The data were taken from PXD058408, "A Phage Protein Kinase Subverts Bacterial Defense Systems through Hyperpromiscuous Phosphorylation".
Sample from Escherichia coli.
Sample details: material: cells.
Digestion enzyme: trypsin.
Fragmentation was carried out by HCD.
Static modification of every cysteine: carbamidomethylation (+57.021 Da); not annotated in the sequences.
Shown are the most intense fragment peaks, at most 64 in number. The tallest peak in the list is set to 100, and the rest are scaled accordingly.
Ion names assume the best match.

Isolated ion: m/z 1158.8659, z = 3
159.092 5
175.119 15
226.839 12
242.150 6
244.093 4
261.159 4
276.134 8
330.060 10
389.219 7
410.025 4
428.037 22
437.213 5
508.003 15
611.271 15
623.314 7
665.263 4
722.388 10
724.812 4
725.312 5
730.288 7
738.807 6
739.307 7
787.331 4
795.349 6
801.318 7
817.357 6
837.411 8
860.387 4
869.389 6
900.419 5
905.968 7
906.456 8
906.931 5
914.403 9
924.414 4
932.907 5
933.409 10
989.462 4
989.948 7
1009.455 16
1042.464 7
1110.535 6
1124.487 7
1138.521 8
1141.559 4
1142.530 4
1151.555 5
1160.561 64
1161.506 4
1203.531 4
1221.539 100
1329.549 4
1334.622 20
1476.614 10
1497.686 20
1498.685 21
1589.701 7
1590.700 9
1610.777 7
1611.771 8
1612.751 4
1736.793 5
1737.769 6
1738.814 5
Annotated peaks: y11 1221.539, y13 iso1 1498.685, y13 1497.686, y12 1334.622, y9 1009.455, y1 175.119, y11^2 611.271, y6 722.388, b17^2 iso1 933.409, b14 1476.614, b9 914.403, b15 iso1 1590.700, y14 iso1 1611.771, int FQ 276.134, y7 837.411, y10 1124.487, b15 1589.701, y14 1610.777, y5 623.314, b8 801.318, b7 730.288, b14^2 iso1 739.307, int LFQ 389.219, b10 1042.464, b15^2 795.349, int LQ 242.150, b14^2 738.807, y3 437.213, y15 1738.814, b17^2 932.907, b16 1736.793, b13 1329.549, int FL 261.159, int QD 244.093, b18^2 989.462, y11-H2O 1203.531, b13^2 665.263, b17-NH3^2 924.414
Peptide call: MHSATSDALQDDGFLFQLYLPDGDDVSVFDR
Confidence in the match: 99%
Molecular formula: C153H224N38O53S; Calculated mass: 3473.5722 Da; Precursor error: +1.1 ppm; Bonds covered: 19 of 30; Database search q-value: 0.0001; Protein match: UPF0149 protein YgfB (ygfB, P0A8C6); Location: 71-101; Organism: Escherichia coli; Neutral mass: 3473.576 Da